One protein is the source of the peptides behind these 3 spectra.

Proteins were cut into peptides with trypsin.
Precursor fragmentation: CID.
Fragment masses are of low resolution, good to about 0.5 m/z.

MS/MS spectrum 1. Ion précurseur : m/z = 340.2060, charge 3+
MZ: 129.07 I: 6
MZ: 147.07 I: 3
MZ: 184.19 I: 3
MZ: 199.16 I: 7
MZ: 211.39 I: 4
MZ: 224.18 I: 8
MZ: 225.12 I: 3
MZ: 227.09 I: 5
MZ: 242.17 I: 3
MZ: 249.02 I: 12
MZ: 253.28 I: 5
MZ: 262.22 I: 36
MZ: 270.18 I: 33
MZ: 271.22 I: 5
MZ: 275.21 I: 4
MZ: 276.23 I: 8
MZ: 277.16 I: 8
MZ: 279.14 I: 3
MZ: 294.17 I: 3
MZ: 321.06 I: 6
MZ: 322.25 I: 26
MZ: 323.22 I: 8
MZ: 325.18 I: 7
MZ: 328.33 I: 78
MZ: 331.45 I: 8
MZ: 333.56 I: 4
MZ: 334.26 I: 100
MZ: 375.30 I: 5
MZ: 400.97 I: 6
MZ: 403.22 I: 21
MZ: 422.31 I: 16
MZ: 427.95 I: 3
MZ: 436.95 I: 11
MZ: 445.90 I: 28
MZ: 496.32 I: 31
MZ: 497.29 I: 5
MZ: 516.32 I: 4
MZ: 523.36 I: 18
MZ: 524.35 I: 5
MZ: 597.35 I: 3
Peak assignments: {"y1": 147.07, "y2": 275.21, "y3": 422.31, "y4": 523.36, "y4++": 262.22, "y6++": 375.30, "b2": 270.18, "b4": 496.32, "b4++": 249.02, "b5": 597.35, "b7++": 436.95, "a2": 242.17, "prec-H2O+++": 334.26, "b4 isotope": 497.29, "y4 isotope": 524.35}
Proposed peptides:
1) RLPETFKK (confidence 99%)

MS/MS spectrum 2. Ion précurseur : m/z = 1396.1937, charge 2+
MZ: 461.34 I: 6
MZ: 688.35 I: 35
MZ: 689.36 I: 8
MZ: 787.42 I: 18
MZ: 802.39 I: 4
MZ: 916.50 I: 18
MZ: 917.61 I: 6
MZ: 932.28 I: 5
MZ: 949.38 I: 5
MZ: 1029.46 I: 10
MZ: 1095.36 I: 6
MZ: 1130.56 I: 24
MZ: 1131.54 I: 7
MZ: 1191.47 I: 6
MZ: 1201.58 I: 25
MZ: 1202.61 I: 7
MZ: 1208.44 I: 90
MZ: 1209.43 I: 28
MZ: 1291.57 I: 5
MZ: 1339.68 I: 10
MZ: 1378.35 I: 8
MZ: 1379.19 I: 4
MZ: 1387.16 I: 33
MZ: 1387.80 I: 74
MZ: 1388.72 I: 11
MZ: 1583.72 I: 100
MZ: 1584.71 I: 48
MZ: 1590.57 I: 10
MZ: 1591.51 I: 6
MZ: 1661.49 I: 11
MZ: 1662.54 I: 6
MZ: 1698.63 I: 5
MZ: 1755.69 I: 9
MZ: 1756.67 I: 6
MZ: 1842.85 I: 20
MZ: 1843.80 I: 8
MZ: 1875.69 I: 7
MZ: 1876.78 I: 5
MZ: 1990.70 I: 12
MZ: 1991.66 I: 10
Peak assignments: {"y8": 688.35, "y9": 787.42, "y10": 916.50, "y11": 1029.46, "y12": 1130.56, "y13": 1201.58, "y16": 1583.72, "y17": 1698.63, "y18": 1755.69, "y19": 1842.85, "y25++": 1291.57, "y26++": 1339.68, "b7": 802.39, "b8": 949.38, "b11": 1208.44, "b14": 1590.57, "b15": 1661.49, "b17": 1875.69, "b8-NH3": 932.28, "b11-NH3": 1191.47, "prec-H2O++": 1387.16, "y10 isotope": 917.61, "y12 isotope": 1131.54, "y13 isotope": 1202.61, "b11 isotope": 1209.43, "y16 isotope": 1584.71, "b14 isotope": 1591.51, "b15 isotope": 1662.54, "y18 isotope": 1756.67, "y19 isotope": 1843.80, "b17 isotope": 1876.78}
Proposed peptides:
1) IPSYNNLFSGDPVWATLEVGGLGGDGR (confidence 99%)

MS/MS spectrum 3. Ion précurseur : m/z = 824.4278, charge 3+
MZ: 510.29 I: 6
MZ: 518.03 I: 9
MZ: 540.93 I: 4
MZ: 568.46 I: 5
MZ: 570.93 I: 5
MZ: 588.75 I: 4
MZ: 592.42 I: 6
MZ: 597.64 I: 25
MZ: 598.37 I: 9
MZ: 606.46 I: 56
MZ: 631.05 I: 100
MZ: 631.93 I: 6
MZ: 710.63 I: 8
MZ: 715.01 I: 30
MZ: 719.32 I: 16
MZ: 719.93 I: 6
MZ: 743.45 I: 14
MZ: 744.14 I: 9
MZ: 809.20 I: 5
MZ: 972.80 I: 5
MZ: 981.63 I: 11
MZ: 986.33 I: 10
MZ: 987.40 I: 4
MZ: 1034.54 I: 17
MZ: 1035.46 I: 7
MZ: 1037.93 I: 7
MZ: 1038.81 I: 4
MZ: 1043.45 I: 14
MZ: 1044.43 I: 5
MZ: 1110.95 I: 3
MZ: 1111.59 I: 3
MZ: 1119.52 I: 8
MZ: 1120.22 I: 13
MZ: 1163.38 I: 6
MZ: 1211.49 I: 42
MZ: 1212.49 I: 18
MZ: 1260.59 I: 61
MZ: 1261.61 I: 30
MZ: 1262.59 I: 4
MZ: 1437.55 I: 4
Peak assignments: {"y4": 510.29, "y9": 1034.54, "y9++": 518.03, "y11": 1260.59, "y11++": 631.05, "y13++": 715.01, "y14++": 743.45, "b8": 986.33, "b9": 1043.45, "b10++": 570.93, "b11": 1211.49, "b11++": 606.46, "b13": 1437.55, "b13++": 719.32, "b18++": 981.63, "b20++": 1119.52, "b11-H2O++ or b11-NH3++": 597.64, "b8 isotope": 987.40, "y9 isotope": 1035.46, "b9 isotope": 1044.43, "b11 isotope": 1212.49, "y11 isotope": 1261.61}
Proposed peptides:
1) FLHTLENMGPAPEPNLTVLYSK (confidence 99%)

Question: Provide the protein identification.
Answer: Formate acetyltransferase (SAMN02745229_02783, A0A1M5ZWD1, Butyrivibrio fibrisolvens).

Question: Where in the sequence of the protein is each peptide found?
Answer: IPSYNNLFSGDPVWATLEVGGLGGDGR (323-349), FLHTLENMGPAPEPNLTVLYSK (359-380), RLPETFKK (381-388).

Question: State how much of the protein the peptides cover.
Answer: The peptides cover 57 of the 764 residues, i.e. 7%.